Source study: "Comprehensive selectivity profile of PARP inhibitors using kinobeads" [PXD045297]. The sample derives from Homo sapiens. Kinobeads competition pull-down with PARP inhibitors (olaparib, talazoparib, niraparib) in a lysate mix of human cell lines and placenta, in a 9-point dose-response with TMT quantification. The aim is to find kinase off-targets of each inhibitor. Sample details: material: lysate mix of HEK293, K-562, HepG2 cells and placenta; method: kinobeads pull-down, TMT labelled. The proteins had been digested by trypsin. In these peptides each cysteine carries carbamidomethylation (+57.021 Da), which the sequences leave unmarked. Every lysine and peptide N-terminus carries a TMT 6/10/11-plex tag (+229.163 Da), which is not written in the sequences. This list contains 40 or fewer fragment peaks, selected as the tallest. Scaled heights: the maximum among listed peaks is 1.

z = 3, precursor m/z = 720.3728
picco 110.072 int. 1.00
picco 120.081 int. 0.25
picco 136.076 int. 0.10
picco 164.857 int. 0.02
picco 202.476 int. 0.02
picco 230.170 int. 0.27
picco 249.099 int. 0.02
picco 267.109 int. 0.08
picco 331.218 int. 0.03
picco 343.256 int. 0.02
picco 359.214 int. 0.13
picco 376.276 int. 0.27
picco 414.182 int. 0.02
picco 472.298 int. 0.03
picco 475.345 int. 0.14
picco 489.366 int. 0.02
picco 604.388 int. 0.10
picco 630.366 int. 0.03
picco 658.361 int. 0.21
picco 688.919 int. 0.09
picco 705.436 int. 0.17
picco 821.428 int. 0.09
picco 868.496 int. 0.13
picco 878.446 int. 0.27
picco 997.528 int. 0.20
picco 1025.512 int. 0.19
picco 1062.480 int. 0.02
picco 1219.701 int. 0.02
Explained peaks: immonium H (110.072); immonium F (120.081); immonium Y (136.076); whole tag (230.170); internal-HE-H2O (249.099); internal-HE (267.109); a1 (331.218); b1 (359.214); y1 (376.276); b2 (472.298); y2 (475.345); y3 (604.388); a4 (630.366); b4 (658.361); y4 (705.436); b5 (821.428); y5 (868.496); b6 (878.446); a7 (997.528); b7 (1025.512)
Top hit: ELGEYGFHEYTEVK, probability 99%
Formula: C94[13C]8H149N19[15N]2O30
Calculated mass: 2158.0988 Da
Precursor mass error: -1.0 ppm
Share of listed intensity explained: 94%
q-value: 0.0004
Protein: Aldehyde dehydrogenase 1A1 (ALDH1A1, P00352)
Position in protein: 477-490
Taxon: Homo sapiens
Observed mass: 2158.097 Da
Order not fixed by the main ion series: G3-E4, H8-E9